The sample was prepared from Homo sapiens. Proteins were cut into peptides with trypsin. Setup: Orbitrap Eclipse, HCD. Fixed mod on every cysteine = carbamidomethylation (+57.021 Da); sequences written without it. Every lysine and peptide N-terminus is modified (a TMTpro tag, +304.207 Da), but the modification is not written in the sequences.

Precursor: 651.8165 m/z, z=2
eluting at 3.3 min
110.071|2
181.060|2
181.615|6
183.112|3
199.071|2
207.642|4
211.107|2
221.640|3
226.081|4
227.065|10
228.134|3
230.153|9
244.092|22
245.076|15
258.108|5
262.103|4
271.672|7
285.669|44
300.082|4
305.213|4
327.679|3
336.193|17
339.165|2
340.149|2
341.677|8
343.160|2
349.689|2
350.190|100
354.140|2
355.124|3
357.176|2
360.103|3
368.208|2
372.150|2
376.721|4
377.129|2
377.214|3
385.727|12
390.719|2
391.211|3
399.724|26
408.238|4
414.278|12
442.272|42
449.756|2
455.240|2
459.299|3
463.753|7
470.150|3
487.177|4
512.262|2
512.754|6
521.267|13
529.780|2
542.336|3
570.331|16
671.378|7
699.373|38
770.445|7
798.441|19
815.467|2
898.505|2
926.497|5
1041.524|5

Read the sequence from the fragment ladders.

Precursor m/z = 651.8165, charge = 2+, neutral mass = 1301.618 Da.

b series | from N-terminus | start H+ (1.007):
b1 442.272: +441.265 = H with the terminal +304.21
b2 570.331: +128.059 = Q
b3 699.373: +129.042 = E
b4 798.441: +99.068 = V
b5 926.497: +128.056 = Q
b6 1041.524: +115.027 = D
From the last b ion to the whole peptide (MH+, less water): 243.09 = a gap that could be D + Q, or E + N, or G + W

Putting the steps together: HQEVQD[243.09]. This is not a full sequence.

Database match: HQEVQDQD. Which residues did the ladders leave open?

QD weighs 243.086, for the gap of 243.09.
Its calculated mass is 1301.617 Da, and the precursor gives 1301.618.

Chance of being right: 99%
Peak assignments: y2+ 262.103, y3+ 377.129, b1+ 442.272, b2+ 570.331, b3+ 699.373, b4+ 798.441, b4++ 399.724, b5+ 926.497, b5++ 463.753, b6+ 1041.524, b6++ 521.267, y2-H2O+ 244.092, y2-NH3+ 245.076, y3-NH3+ 360.103, y4-H2O+ 487.177, b4-H2O++ 390.719, b4-NH3++ 391.211, b5-NH3++ 455.240, b6-H2O++ 512.262, b6-NH3++ 512.754, a1+ 414.278, a2+ 542.336, a3+ 671.378, a4+ 770.445, a5+ 898.505, int VQ 228.134, int QE 258.108, int QEV-H2O 339.165, int VQD 343.160, int QEV 357.176, int QDQ 372.150, immonium H 110.071, cleaved tag 305.213